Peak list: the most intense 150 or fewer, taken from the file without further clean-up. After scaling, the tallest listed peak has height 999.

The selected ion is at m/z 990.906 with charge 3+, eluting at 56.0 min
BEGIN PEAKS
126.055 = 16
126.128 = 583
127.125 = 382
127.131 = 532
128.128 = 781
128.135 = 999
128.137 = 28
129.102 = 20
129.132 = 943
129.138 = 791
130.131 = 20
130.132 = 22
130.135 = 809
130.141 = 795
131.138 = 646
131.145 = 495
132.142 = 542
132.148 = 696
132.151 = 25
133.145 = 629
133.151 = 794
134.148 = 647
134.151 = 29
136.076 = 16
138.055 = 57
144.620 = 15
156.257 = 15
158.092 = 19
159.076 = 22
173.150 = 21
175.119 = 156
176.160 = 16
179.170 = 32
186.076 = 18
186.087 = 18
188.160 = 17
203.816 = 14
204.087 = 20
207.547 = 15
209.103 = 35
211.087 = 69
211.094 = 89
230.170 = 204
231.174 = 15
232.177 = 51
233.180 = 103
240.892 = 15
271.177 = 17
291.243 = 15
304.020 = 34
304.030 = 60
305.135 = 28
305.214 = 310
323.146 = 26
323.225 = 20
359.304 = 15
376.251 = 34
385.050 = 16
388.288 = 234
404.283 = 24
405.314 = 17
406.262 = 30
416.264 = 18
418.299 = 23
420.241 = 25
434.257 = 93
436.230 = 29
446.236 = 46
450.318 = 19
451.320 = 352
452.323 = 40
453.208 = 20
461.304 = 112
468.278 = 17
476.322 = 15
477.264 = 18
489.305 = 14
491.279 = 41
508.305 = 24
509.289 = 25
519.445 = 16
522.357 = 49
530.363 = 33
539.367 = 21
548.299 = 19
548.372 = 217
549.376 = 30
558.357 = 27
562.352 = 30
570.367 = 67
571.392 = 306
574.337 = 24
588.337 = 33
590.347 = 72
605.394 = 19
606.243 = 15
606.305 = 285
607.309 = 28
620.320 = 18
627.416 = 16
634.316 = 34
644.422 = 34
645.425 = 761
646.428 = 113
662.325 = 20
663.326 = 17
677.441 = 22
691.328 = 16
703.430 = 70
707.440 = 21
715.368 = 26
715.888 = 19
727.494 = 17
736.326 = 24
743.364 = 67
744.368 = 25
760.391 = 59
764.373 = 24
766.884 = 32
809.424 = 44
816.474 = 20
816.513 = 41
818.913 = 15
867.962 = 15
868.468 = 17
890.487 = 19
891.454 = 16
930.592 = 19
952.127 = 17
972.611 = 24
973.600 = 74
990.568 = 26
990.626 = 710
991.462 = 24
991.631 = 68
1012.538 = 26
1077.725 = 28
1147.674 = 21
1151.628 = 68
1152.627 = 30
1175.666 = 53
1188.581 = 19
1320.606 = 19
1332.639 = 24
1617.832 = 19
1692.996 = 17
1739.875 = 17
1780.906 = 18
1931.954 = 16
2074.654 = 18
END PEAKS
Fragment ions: tag reporter 126.128; tag reporter 127.125; tag reporter 127.131; tag reporter 128.128; tag reporter 128.135; tag reporter 128.137; tag reporter 129.132; tag reporter 129.138; tag reporter 130.131; tag reporter 130.132; tag reporter 130.135; tag reporter 130.141; tag reporter 131.138; tag reporter 131.145; tag reporter 132.142; tag reporter 132.148; tag reporter 132.151; tag reporter 133.145; tag reporter 133.151; tag reporter 134.148; tag reporter 134.151; immonium Y 136.076; intact tag 305.214; a1+ 406.262; b1+ 434.257; y1+ 451.320; y1+ M+1 452.323; b2+ 491.279; y2-H2O+ 530.363; y4++ 539.367; y2+ 548.372; y2+ M+1 549.376; b5++ 588.337; internal PETDY 606.243; b3+ 606.305; b3+ M+1 607.309; y3-H2O+ 627.416; y3+ 645.425; y3+ M+1 646.428; y6++ 677.441; a4+ 715.368; b4+ 743.364; b4+ M+1 744.368; b9++ 809.424; y4+ 1077.725; a5+ 1147.674; b5+ 1175.666; b9+ 1617.832; b10+ 1780.906
Best candidate: [+304.2071]-EGN[+0.9840]HK[+304.2071]PETDYLK[+304.2071]PPK[+304.2071] [99%]
Modified residues: a TMTpro tag on the N-terminus, deamidation on N3, a TMTpro tag on K5, a TMTpro tag on K12 and a TMTpro tag on K15
Monoisotopic mass: 2969.6968 Da
Explained intensity: 76%
Neutral mass: 2969.696 Da

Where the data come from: Sample species: Rattus norvegicus. Recorded for this sample: strain: Wistar (RjHan:WI), male; material: liver; fraction: 2. Cleavage enzyme: trypsin. Instrument used: Q Exactive HF. Fragmentation used: HCD.